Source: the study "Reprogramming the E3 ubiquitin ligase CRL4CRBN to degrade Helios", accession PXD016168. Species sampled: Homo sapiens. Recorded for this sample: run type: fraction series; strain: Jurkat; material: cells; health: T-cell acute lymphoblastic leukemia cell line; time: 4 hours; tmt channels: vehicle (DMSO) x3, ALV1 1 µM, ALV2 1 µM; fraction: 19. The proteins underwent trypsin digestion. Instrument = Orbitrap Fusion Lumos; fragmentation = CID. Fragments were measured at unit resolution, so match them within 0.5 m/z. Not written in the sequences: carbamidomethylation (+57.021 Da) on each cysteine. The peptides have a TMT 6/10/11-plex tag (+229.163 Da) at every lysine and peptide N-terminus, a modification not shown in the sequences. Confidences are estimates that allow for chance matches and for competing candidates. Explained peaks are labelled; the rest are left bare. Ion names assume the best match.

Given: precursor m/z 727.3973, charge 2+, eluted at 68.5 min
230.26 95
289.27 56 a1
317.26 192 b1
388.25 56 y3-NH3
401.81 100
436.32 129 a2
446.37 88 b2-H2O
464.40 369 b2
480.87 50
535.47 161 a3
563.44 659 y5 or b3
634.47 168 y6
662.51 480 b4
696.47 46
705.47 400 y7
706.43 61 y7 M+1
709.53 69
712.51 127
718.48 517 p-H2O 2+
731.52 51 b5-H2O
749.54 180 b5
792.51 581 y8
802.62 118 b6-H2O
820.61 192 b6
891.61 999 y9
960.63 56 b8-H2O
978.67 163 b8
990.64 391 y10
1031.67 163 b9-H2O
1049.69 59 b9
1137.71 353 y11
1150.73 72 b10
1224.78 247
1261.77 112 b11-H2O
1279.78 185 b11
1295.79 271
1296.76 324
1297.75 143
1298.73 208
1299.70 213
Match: SFVVSAASATER
Assignment confidence: 0.99
Elemental formula: C60[13C]4H105N16[15N]O21 | Theoretical neutral mass: 1452.7775 Da | Precursor error: +1.7 ppm | Backbone bonds with an ion: 10 of 11 | Precursor neutral mass: 1452.780 Da | Order not fixed by the main ion series: A7-S8